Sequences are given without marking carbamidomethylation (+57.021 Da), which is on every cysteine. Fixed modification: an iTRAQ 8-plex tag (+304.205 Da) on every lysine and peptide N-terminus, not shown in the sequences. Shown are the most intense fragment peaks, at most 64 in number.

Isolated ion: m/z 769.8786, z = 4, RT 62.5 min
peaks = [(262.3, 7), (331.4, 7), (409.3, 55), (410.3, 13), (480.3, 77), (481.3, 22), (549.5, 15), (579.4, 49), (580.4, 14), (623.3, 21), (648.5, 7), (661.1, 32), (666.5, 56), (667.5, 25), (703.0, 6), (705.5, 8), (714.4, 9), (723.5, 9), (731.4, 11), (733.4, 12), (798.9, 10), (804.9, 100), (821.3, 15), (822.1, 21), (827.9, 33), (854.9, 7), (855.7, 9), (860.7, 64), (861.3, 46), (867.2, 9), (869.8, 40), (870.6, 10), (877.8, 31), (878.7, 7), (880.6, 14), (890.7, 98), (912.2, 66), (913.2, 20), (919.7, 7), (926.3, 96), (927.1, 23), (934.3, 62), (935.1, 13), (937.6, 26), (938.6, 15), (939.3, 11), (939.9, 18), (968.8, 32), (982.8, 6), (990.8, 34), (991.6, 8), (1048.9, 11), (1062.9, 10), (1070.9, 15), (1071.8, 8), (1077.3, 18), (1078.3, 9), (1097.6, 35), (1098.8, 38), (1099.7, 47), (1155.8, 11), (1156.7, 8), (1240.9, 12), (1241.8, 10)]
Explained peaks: 262.3 -> y2 | 409.3 -> y3 | 410.3 -> y3 M+1 | 480.3 -> y4 | 481.3 -> y4 M+1 | 549.5 -> y10²⁺ | 579.4 -> y5 | 580.4 -> y5 M+1 | 648.5 -> y6-H2O | 666.5 -> y6 | 667.5 -> y6 M+1 | 731.4 -> b4-NH3 | 877.8 -> b12²⁺ | 880.6 -> y8 | 919.7 -> y9-H2O | 934.3 -> b13²⁺ | 937.6 -> y9 | 938.6 -> y9 M+1 | 990.8 -> b14²⁺ | 1070.9 -> b15²⁺ | 1097.6 -> y10 | 1155.8 -> b17²⁺
Call: ADQELLM(+15.99)YSH(+15.99)DNIICGITSVAFSR
How sure: 60%
Other possibilities: another sequence or form (40%)
Neutral mass: 3075.485 Da

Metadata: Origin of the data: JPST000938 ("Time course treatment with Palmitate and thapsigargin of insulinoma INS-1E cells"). The material is from Rattus rattus. Experimental condition: material: INS-1E insulinoma cells; strain: INS-1E. Digestion: trypsin. MS instrument: LTQ Orbitrap Velos | fragmentation: CID. Fragment tolerance: 0.5 m/z.